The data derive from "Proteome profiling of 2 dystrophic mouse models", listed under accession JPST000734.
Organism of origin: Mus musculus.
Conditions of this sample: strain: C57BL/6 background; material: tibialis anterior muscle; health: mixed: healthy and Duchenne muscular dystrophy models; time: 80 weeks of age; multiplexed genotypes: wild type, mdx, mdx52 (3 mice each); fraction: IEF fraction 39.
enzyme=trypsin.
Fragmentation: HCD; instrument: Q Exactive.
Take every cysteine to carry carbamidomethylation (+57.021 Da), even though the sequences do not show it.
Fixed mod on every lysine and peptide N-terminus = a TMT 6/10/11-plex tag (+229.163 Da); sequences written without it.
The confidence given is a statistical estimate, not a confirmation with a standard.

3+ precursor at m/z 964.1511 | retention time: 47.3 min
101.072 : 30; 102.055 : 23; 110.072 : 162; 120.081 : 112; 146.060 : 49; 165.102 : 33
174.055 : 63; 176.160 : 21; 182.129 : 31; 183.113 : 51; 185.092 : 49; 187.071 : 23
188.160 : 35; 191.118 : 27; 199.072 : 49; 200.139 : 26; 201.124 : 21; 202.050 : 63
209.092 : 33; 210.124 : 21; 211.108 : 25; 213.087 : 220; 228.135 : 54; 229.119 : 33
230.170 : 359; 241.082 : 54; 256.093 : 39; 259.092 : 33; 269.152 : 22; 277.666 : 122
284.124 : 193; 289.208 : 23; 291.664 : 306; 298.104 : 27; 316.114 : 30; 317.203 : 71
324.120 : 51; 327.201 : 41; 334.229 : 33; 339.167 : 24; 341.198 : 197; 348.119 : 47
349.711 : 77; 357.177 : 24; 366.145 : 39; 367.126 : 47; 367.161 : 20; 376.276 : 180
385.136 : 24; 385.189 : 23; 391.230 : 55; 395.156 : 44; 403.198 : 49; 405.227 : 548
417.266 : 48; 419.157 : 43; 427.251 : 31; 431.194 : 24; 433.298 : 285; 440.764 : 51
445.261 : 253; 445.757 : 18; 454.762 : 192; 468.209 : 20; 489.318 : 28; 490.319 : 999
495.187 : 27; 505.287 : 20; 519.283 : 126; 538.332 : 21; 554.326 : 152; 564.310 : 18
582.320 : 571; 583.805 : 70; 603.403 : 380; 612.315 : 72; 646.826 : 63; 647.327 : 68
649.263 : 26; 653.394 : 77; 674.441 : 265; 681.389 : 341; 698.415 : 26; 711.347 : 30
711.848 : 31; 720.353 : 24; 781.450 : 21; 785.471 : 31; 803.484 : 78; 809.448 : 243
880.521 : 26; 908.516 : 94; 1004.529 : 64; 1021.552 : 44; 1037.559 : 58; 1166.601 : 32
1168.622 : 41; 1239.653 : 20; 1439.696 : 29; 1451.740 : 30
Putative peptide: SQHVQVEEGSEPDAFW(diox)EALGGK
Match probability: 90%
Molecular formula: C121[13C]8H194N30[15N]2O43 | Precursor error: +4.4 ppm | Explained intensity: 87% | Backbone bonds with an ion: 19 of 21 | From protein: Gelsolin (Gsn, P13020) | Location: 625-646 | Observed mass: 2889.431 Da
Assignments: 101.07 [immonium Q], 102.06 [immonium E], 110.07 [immonium H], 120.08 [immonium F], 185.09 [internal PD-CO], 187.07 [internal EG], 200.14 [internal VQ-CO], 201.12 [internal VE-CO], 211.11 [internal VE-H2O], 213.09 [internal PD], 228.14 [internal VQ], 229.12 [internal VE], 230.17 [cleaved tag], 241.08 [internal EE-H2O], 259.09 [internal EE], 284.12 [internal PDA], 289.21 [a1], 291.66 [b3²⁺], 298.10 [internal EEG-H2O], 316.11 [internal EEG], 317.20 [b1], 327.20 [internal VQV], 339.17 [internal QVE-H2O], 341.20 [b4²⁺], 348.12 [internal W(diox)E], 357.18 [internal QVE], 366.15 [internal FW(diox)], 376.28 [y1], 405.23 [b5²⁺], 417.27 [a2], 419.16 [internal W(diox)EA], 427.25 [b2-H2O], 431.19 [internal PDAF], 433.30 [y2], 445.26 [b2], 445.76 [b6-H2O²⁺], 454.76 [b6²⁺], 490.32 [y3], 495.19 [internal FW(diox)E], 519.28 [b7²⁺], 554.33 [a3], 564.31 [b3-H2O], 582.32 [b3], 583.81 [b8²⁺], 603.40 [y4], 612.32 [b9²⁺], 646.83 [b10-H2O²⁺], 647.33 [b10-H2O²⁺ isotope], 649.26 [internal PDAFW(diox)], 653.39 [a4], 674.44 [y5], 681.39 [b4], 711.35 [b11-H2O²⁺], 711.85 [b11-H2O²⁺ isotope], 720.35 [b11²⁺], 781.45 [a5], 785.47 [y6-H2O], 803.48 [y6], 809.45 [b5], 880.52 [a6], 908.52 [b6], 1004.53 [y7-NH3], 1021.55 [y7], 1037.56 [b7], 1166.60 [b8], 1168.62 [y8], 1239.65 [y9], 1439.70 [b11], 1451.74 [y11]